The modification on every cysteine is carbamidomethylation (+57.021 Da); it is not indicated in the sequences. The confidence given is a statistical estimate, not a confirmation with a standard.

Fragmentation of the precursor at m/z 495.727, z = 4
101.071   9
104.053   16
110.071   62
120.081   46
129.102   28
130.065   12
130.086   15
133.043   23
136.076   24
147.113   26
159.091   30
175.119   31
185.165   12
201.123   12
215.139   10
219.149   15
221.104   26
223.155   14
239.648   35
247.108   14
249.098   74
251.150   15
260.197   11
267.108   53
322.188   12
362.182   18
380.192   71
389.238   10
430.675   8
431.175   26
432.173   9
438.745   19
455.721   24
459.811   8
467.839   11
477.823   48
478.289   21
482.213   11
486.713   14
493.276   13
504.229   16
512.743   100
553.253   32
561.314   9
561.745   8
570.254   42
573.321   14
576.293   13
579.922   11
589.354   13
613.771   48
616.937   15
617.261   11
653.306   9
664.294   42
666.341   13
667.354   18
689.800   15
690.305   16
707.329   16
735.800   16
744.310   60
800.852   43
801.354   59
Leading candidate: IEHICTSDNWMDRFR
Conf.: 0.99
Bonds covered: 11 of 14
Residues the ladder does not order: I1-E2, W10-D12
Peak identities:
104.053: immonium M
110.071: immonium H
120.081: immonium F
133.043: immonium C(cam)
159.091: immonium W
175.119: y1
215.139: a2
223.155: int HI-28
239.648: y3^2+
249.098: int EH-18
251.150: int HI
267.108: int EH
322.188: y2
362.182: b3-18
380.192: b3
432.173: int NWM
455.721: y6^2+
478.289: y3
493.276: b4
504.229: y7-17^2+
512.743: y7^2+
561.745: y8-17^2+
570.254: y8^2+
576.293: y4-17
579.922: y13^3+
613.771: y9^2+
653.306: b5
664.294: y10^2+
707.329: y5-17
735.800: y11-17^2+
744.310: y11^2+
800.852: y12^2+
801.354: y12^2+ isotope

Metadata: Source organism: Homo sapiens. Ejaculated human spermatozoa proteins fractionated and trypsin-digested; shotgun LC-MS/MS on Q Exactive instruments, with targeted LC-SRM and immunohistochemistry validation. Sample details: material: ejaculated spermatozoa. Protease: trypsin. Precursor fragmentation: HCD.